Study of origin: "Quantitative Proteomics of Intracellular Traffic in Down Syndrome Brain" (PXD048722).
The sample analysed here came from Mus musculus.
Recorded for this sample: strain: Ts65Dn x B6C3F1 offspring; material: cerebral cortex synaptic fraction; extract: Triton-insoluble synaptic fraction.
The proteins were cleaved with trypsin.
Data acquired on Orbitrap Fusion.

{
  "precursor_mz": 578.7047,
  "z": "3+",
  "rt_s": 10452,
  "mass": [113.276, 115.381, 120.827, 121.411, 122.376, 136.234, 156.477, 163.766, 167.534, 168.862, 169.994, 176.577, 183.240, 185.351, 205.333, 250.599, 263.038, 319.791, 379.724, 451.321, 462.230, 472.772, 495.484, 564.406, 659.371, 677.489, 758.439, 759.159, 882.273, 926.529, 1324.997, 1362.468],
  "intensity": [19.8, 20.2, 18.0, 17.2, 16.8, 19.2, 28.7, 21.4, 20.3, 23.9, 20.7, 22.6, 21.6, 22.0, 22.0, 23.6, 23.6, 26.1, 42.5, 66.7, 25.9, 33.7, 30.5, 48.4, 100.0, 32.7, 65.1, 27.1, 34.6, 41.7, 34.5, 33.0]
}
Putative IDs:
#1 (tmtpro)-AGPEVVSLLLK(tmtpro) (confidence 99%)
Monoisotopic mass: 1733.0948 Da; Precursor error: -1.5 ppm; Share of listed intensity explained: 35%; Bonds covered: 5 of 10; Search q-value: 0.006; Organism: Mus musculus; Measured neutral mass: 1733.092 Da; Residues the ladder does not order: A1-E4, V6-L8
Explained peaks:
m/z 451.321: y1
m/z 564.406: y2
m/z 677.489: y3
m/z 659.371: b4
m/z 758.439: b5
m/z 926.529: b7-H2O